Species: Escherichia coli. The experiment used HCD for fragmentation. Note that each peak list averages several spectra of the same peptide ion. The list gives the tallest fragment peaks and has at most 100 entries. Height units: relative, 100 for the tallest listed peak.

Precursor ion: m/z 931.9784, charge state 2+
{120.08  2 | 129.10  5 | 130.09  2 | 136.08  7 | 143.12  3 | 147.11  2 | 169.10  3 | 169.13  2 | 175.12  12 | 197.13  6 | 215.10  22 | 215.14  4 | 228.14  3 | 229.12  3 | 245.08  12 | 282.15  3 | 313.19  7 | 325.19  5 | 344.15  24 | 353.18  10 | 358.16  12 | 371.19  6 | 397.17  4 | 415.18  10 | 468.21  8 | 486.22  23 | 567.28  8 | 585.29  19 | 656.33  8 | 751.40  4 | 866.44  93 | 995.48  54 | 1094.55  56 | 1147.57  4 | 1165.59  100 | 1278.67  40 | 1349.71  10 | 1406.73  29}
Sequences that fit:
1. VDELGAIAVEPYGSVTSR, 0.99
PTMs: none
Formula: C81H131N21O29
Matched intensity: 76%
Bond coverage: 9 of 17
Matched peaks: 175.12 -> y1 +R, 866.44 -> y8, 995.48 -> y9 +E, 1165.59 -> y11 +AV, 1278.67 -> y12 +I, 1349.71 -> y13 +A, 1406.73 -> y14 +G, 215.10 -> b2 +VD, 344.15 -> b3 +E, 585.29 -> b6 +LGA, 1147.57 -> y11-18, 567.28 -> b6-18, 751.40 -> b8-18, 229.12 -> int. VE, 245.08 -> int. DE, 313.19 -> int. GAIA, 358.16 -> int. DEL, 371.19 -> int. ELGA, 415.18 -> int. DELG, 136.08 -> immonium Y